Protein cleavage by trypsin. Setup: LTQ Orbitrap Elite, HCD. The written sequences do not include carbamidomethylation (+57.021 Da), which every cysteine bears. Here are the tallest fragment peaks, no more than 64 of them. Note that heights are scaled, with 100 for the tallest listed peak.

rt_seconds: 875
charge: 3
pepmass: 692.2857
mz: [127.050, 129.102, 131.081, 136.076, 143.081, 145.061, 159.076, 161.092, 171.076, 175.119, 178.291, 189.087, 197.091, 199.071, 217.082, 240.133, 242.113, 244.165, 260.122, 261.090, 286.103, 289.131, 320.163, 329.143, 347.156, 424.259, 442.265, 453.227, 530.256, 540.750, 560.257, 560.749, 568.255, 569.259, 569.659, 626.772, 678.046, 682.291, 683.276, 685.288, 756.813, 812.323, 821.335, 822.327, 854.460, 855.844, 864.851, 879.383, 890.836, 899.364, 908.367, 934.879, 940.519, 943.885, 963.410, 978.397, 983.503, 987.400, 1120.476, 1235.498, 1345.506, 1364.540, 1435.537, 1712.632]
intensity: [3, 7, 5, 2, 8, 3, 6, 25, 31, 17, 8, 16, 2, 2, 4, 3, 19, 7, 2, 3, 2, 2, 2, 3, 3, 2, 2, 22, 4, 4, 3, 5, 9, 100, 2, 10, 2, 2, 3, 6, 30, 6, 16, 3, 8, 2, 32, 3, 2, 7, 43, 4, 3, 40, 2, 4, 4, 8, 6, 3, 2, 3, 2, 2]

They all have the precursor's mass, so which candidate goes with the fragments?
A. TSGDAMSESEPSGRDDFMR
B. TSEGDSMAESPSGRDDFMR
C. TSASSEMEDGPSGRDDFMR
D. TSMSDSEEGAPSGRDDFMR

C, TSASSEMEDGPSGRDDFMR. The counts of b and y ions that match are 10 for A, 8 for B, 16 for C and 8 for D.

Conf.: very high, 99%
Matched peaks: [(127.05, "SG-H2O internal"), (131.08, "SA-CO internal"), (145.06, "SG internal"), (159.08, "SA internal"), (161.09, "a2"), (171.08, "b2-H2O"), (175.12, "y1"), (189.09, "b2"), (199.07, "SE-H2O internal"), (217.08, "SE internal"), (242.11, "b3-H2O"), (260.12, "b3"), (261.09, "EM internal"), (289.13, "y2-NH3"), (329.14, "b4-H2O"), (347.16, "b4"), (453.23, "y3"), (540.75, "y9²⁺"), (560.26, "y10-H2O²⁺"), (560.75, "y10-NH3²⁺"), (568.26, "y4"), (569.26, "y10²⁺"), (626.77, "y11²⁺"), (682.29, "y12-H2O²⁺"), (683.28, "y5"), (756.81, "y13²⁺"), (812.32, "y14-H2O²⁺"), (821.34, "y14²⁺"), (855.84, "y15-H2O²⁺"), (864.85, "y15²⁺"), (879.38, "y7-NH3"), (899.36, "y16-H2O²⁺"), (908.37, "y16²⁺"), (934.88, "y17-H2O²⁺"), (943.89, "y17²⁺"), (978.40, "y18-H2O²⁺"), (987.40, "y18²⁺"), (1120.48, "y10-NH3"), (1364.54, "y12-NH3")]